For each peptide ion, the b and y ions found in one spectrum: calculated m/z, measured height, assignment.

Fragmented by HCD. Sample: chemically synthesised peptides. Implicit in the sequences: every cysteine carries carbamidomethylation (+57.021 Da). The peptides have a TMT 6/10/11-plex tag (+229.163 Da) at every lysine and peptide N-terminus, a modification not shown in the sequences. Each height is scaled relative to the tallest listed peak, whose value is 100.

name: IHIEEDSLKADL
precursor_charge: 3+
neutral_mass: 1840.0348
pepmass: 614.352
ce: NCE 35
moz: [132.102,240.660,247.129,297.202,343.254,361.724,426.245,480.313,483.758,527.274,593.397,675.424,722.440,749.901,762.445,788.508,851.482,855.477,875.540,966.509,990.567,1053.541,1119.609,1248.652]
i: [6,18,2,10,25,37,24,100,36,18,19,29,11,4,10,12,3,7,15,16,12,6,12,6]
ion: ["y1","b2++","y2","b3++","b1","b4++","b5++","b2","b6++","b7++","b3","y4","b4","y11++","b9++","y5","b5","b11++","y6","b6","y7","b7","y8","y9"]

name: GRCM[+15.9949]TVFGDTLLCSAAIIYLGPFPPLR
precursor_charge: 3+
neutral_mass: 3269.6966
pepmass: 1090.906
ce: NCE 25
moz: [175.119,482.309,635.299,726.430,742.365,783.451,798.907,878.923,896.535,922.439,957.957,993.476,1050.018,1059.077,1059.599,1106.560,1172.683,1188.092,1244.634,1269.592,1273.144,1285.767,1356.804,1395.205,1427.841,1674.904]
i: [11,28,39,38,27,100,39,31,34,23,42,78,95,17,94,73,67,52,77,9,36,30,30,12,9,11]
ion: ["y1","y4","b9++","y6","b11++","y7","b12++","b13++","y8","b14++","b15++","b16++","b17++","y19++","y9","b18++","y10","b19++","b20++","b9","b21++","y11","y12","b23++","y13","y15"]

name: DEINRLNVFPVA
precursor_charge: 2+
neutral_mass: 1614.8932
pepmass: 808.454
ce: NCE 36
moz: [189.123,286.176,345.197,433.245,474.240,485.780,542.801,587.324,592.335,665.869,701.367,714.396,763.930,857.468,915.541,970.552,1029.584,1084.595,1142.668,1183.663,1271.711,1330.732]
i: [11,80,37,23,28,5,64,17,63,100,11,62,29,5,2,1,5,9,8,10,12,16]
ion: ["y2","y3","b1","y4","b2","b6++","b7++","b3","b8++","b9++","b4","b10++","b11++","b5","y8","b6","y9","b7","y10","b8","y11","b9"]

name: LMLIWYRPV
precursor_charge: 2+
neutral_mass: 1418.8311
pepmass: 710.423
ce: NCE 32
moz: [215.139,343.254,474.295,587.379,603.357,700.463,720.383,833.467,886.542,946.551,1049.605,1077.591]
i: [38,38,32,26,100,47,15,15,24,11,13,27]
ion: ["y2","b1","b2","b3","b7++","b4","y5","y6","b5","y7","b6","y8"]

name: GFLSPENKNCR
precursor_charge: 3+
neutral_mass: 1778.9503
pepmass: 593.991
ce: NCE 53
moz: [175.119,287.192,335.150,434.260,449.193,547.344,634.376,860.472,1146.589]
i: [43,95,13,100,7,33,17,2,2]
ion: ["y1","b1","y2","b2","y3","b3","b4","b6","y7"]